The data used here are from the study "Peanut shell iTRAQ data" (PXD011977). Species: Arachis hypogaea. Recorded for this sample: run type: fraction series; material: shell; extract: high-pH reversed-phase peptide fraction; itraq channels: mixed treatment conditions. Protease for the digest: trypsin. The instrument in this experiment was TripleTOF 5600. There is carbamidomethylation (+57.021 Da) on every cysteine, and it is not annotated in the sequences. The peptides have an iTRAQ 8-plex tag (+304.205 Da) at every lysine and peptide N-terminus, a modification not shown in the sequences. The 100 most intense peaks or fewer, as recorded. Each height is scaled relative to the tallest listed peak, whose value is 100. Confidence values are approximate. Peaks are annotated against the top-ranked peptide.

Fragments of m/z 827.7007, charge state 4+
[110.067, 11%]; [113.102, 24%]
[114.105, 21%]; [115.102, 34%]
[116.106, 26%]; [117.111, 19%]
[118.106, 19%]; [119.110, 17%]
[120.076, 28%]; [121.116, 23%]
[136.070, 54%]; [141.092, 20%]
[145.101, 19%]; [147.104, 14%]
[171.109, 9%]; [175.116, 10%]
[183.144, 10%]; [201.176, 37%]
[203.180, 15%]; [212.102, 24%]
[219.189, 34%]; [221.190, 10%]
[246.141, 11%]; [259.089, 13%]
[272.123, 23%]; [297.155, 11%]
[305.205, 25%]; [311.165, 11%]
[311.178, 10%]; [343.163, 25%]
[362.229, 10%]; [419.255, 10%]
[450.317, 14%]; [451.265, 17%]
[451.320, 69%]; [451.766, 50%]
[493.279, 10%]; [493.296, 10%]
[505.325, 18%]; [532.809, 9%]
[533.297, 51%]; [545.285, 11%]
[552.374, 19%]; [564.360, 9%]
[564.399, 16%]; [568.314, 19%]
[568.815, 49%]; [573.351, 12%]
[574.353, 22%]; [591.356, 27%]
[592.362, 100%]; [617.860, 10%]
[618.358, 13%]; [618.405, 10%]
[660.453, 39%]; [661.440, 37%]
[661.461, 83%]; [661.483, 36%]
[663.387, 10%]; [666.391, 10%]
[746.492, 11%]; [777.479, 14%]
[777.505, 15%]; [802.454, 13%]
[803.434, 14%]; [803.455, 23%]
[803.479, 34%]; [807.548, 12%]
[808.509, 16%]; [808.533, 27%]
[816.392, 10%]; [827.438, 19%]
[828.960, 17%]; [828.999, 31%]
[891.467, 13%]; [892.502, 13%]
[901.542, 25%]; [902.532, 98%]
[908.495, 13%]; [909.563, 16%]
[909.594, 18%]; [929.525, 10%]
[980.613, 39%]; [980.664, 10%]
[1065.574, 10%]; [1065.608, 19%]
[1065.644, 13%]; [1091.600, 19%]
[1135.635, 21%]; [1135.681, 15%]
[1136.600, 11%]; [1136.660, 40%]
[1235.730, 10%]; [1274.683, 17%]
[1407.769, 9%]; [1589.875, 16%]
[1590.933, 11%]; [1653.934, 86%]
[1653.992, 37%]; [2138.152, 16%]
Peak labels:
y1 451.320
y2 552.374
y4 777.479
y9 1274.683
b1 419.255
b3 663.387
b6 892.502
b8 1091.600
b5-H2O 803.434
reporter ion 113.102
reporter ion 114.105
reporter ion 115.102
reporter ion 116.106
reporter ion 117.111
reporter ion 118.106
reporter ion 119.110
reporter ion 121.116
Likeliest peptide: NMITGAAQMDGGILVVSAPDGPMPQTK, probability 0.90
Modifications: only the fixed ones
Elemental formula: C128[13C]14H239N37[15N]2O44S3
Monoisotopic mass: 3306.7236 Da
Precursor error: +15.1 ppm
Matched intensity: 16%
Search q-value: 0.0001
Measured neutral mass: 3306.774 Da
Order not shown by the fragments: M2-I3, T4-A6, A7-Q8, M9-A18, P19-M23, P24-Q25